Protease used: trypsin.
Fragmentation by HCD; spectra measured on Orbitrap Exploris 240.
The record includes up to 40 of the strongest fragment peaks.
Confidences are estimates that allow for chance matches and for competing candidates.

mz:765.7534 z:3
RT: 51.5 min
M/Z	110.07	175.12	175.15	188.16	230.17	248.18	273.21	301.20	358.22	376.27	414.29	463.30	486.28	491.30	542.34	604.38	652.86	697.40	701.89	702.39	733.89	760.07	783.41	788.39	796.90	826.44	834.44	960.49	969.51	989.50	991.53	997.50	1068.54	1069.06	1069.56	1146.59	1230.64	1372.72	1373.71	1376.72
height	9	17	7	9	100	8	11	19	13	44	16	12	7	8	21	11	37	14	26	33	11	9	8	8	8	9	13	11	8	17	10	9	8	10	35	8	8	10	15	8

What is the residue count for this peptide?
The peptide is 13 residues long.

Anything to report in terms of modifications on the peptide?
Yes, report a TMT 6/10/11-plex tag on the N-terminus, a TMT 6/10/11-plex tag on K5, carbamidomethylation on C9 and a TMT 6/10/11-plex tag on K13.

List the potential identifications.
[+229.1629]-QQQAK[+229.1629]FDQC[+57.0215]VLDK[+229.1629]
ID confidence: 99%

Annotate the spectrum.
230.17 = tag ion | 358.22 = b1 | 376.27 = y1 | 486.28 = b2 | 491.30 = y2 | 604.38 = y3 | 652.86 = b7 2+ | 760.07 = p-NH3 3+ | 788.39 = b9-NH3 2+ | 796.90 = b9 2+ | 960.49 = b12 2+ | 969.51 = y12 2+ | 991.53 = y6

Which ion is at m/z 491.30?
What appears at m/z 491.30 is y2, namely the last 2 residues (DK), charge 1+.

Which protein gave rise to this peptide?
NADH dehydrogenase [ubiquinone] 1 alpha subcomplex subunit 8 (Ndufa8, Q9DCJ5), residues 102 to 114.

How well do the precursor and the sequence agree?
The computed m/z is 765.7627; the error is therefore -12.1 ppm.